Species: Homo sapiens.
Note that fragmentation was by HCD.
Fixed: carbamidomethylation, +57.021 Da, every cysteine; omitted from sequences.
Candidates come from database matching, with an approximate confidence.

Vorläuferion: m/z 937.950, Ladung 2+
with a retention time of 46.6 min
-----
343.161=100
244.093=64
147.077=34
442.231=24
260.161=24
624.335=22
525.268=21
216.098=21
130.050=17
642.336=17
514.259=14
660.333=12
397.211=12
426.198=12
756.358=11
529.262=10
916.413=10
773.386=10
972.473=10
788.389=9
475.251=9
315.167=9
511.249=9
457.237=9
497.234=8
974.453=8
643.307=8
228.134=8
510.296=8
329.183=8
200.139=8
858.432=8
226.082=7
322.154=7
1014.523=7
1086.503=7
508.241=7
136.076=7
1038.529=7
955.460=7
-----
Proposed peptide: NEVVSLMQAN(deam)GAGGATNLQ
Certainty: 99%
Modified residues: deamidation on N10
Molecular formula: C76H127N23O30S
Theoretical neutral mass: 1873.8840 Da
Intensity explained: 75%
Order not fixed by the main ion series: N1-E2, L6-M7, G11-A12, G13-A15, T16-N17
Peak labels: 147.077: y1 | 260.161: y2 | 475.251: y4 | 660.333: y7 | 788.389: y9 | 974.453: y11 | 244.093: b2 | 343.161: b3 | 442.231: b4 | 529.262: b5 | 773.386: b7 | 972.473: b9 | 130.050: y1-NH3 | 457.237: y4-H2O | 643.307: y7-NH3 | 226.082: b2-H2O | 511.249: b5-H2O | 624.335: b6-H2O | 756.358: b7-NH3 | 955.460: b9-NH3 | 216.098: a2 | 315.167: a3 | 200.139: int. NL-CO | 228.134: int. NL | 329.183: int. TNL